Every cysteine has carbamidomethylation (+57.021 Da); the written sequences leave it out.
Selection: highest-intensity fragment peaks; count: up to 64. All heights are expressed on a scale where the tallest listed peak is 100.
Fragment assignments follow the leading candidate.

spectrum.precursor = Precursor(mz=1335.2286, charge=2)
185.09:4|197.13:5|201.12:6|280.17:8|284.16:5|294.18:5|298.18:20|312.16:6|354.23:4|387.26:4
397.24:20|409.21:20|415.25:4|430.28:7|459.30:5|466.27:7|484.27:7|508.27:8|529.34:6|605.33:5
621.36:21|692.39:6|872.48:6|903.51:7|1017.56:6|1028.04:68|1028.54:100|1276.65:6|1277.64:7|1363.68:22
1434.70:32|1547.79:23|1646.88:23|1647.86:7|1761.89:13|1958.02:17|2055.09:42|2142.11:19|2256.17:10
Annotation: y4 (430.28), y5 (529.34), y8 (903.51), y9 (1017.56), y11 (1276.65), y12 (1363.68), y13 (1434.70), y14 (1547.79), y15 (1646.88), y16 (1761.89), y18 (1958.02), y19 (2055.09), y19^2 (1028.04), y20 (2142.11), b4 (415.25), b2-H2O (197.13), b3-H2O (298.18), b4-H2O (397.24), a4 (387.26), SP internal (185.09), TV internal (201.12), PPV internal (294.18), PVD internal (312.16), PPVD internal (409.21), PPVDV internal (508.27), PPVDVI internal (621.36), y19^2 M+1 (1028.54), y11 M+1 (1277.64)
Candidates:
- LTTVISPPVDVIASCVNCLTVLAAR (99%)
PTMs: only the fixed ones
Formula: C116H201N31O36S2
Backbone bonds with an ion: 14 of 24
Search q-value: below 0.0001
Taxon: Homo sapiens
Observed mass: 2668.443 Da
Stretches of unproven order: L1-V4, P8-V9, C15-V16, C18-T20, L22-R25

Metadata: Origin (species): Homo sapiens. Conditions of this sample: strain: HEK293T; material: cells; treatment: paclitaxel (mitotic arrest); time: mitosis; medium: DMEM with 10% fetal bovine serum; extract: anti-FLAG immunoprecipitation, in-gel digest. Digestion was done with trypsin. Run on Q Exactive HF, fragmented with HCD.